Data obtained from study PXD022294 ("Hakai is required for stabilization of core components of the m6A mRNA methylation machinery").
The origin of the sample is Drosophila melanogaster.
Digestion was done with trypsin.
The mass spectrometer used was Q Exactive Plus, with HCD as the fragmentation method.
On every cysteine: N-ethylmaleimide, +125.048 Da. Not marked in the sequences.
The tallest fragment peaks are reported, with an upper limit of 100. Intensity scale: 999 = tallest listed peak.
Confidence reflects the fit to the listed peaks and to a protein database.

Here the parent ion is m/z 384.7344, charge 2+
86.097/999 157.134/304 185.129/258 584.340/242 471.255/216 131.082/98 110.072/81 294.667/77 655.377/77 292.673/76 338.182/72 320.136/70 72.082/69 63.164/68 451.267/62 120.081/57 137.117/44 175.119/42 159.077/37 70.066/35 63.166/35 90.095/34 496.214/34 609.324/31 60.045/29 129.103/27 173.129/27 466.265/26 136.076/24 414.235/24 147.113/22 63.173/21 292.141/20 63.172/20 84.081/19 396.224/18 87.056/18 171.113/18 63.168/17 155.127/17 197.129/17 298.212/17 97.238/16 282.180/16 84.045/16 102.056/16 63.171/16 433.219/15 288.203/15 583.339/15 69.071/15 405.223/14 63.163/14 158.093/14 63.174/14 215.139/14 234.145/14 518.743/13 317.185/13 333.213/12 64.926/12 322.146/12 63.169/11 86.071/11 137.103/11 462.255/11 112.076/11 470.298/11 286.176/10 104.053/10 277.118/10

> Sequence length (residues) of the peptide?
It has 7 residues.

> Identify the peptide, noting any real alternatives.
LAIGQTR(+10) (0.99)

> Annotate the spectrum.
ion	m/z
y2 +TR(+10)	286.176
y3 +Q	414.235
y4 +G	471.255
y5^2 +I	292.673
y6 +A	655.377
b2 +LA	185.129
b3 +I	298.212
b6 +GQT	584.340
y3-H2O	396.224
b5-NH3	466.265
a2	157.134
int. IG	171.113
Q-NH3 immonium	84.045
L/I immonium	86.097

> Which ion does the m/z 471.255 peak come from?
The peak at m/z 471.255 is y4: the last 4 residues (GQTR), charge 1+.

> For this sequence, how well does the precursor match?
Calc. m/z 384.7337, error +1.7 ppm.

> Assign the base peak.
That's L/I immonium at m/z 86.097, in other words the immonium ion of leucine or isoleucine.

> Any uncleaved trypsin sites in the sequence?
No missed sites.